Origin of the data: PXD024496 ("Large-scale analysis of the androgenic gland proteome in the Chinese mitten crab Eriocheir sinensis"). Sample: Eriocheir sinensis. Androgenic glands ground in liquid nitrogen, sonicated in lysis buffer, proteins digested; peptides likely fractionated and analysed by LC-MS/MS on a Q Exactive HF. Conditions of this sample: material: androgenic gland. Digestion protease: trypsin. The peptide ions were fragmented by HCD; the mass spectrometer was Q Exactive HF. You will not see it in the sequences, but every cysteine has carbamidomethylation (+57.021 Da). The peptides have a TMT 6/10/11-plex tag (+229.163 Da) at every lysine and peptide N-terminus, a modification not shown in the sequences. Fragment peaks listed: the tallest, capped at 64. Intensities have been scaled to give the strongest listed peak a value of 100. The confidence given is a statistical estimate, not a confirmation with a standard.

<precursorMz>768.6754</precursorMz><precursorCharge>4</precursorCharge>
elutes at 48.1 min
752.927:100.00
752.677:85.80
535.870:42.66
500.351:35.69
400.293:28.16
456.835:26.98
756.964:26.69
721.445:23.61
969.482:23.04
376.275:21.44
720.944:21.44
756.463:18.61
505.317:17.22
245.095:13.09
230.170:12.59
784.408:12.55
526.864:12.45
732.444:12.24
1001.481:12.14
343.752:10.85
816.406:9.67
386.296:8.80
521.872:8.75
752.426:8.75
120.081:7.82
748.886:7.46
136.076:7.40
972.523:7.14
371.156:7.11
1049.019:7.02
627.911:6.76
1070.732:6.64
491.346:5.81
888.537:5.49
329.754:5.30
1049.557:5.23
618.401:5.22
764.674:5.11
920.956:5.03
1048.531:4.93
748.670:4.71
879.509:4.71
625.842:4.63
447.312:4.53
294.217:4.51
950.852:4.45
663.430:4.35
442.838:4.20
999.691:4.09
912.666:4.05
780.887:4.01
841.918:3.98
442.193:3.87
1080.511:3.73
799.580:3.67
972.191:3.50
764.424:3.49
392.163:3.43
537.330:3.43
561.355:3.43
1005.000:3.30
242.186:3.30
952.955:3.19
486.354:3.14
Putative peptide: unknown
Neutral mass: 3070.672 Da